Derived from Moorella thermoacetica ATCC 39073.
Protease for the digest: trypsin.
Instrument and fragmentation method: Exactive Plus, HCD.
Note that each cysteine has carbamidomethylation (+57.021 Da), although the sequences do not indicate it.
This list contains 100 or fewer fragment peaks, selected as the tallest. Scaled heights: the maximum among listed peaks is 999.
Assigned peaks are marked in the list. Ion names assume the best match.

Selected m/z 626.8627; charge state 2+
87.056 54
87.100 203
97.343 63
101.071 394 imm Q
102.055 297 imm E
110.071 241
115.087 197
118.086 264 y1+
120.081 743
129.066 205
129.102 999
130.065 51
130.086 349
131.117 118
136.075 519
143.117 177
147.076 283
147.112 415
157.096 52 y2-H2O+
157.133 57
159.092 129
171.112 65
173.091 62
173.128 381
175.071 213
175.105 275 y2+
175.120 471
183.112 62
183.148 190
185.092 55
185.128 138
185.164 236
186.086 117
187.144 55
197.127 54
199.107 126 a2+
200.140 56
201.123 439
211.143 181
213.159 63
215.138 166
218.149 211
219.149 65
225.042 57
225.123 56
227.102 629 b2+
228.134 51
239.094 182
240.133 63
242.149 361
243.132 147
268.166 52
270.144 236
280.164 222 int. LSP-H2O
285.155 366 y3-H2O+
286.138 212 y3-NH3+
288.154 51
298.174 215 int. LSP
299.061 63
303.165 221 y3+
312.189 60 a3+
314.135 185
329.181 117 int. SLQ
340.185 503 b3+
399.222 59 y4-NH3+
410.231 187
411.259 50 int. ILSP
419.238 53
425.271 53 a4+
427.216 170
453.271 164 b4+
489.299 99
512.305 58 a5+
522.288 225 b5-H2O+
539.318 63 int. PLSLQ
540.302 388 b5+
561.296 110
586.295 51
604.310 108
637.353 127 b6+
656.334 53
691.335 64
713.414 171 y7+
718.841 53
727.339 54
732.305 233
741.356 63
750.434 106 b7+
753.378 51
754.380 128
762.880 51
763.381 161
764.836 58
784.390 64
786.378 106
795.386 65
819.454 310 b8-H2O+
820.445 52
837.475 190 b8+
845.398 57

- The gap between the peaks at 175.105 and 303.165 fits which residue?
  The gap comes to 128.060. The residue that fits is glutamine (Q), residue mass 128.059.

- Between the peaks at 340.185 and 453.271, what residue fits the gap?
  Gap of 113.086 observed, consistent with residue mass 113.084 for leucine or isoleucine (L/I).

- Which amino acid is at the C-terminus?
  Valine, i.e. V.

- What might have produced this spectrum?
  1. PEILSPLSLQGV (0.99)

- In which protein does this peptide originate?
  Xylose isomerase (Moth_2026, Q2RGW7), residues 369 to 380.

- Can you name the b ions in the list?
  b2, b3, b4, b5, b6, b7 and b8.